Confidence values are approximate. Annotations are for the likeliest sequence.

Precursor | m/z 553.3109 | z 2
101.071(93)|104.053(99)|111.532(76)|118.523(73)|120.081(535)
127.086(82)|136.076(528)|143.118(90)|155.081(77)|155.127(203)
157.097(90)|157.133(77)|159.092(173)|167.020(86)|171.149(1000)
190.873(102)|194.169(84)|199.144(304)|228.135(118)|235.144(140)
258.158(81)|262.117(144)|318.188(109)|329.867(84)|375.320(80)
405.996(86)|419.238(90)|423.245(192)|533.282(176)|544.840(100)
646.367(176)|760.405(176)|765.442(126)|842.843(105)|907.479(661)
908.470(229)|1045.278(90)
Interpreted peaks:
155.13: y1 +K[Label:13C(6)15N(2)]
318.19: y2 +Y
419.24: y3 +T
533.28: y4 +N
646.37: y5 +L
760.41: y6 +N
907.48: y7 +F
199.14: b2 +VV
171.15: a2
228.14: int NL
262.12: int FN
120.08: imm F
136.08: imm Y
Suggested sequence: VVFNLNTYK[Label:13C(6)15N(2)]
Certainty: 0.99
Molecular formula: C46[13C]6H80N10[15N]2O14; Intensity explained: 63%; Cleavages seen: 7 of 8; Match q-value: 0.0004; Species: Homo sapiens; Observed mass: 1104.607 Da; Order not fixed by the main ion series: none

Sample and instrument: Taxonomy: Homo sapiens. Sample conditions: strain: MKN-45; material: cells; health: stomach cancer; fraction: fraction 7. Protein digestion was performed with trypsin. Instrument: Q Exactive, HCD.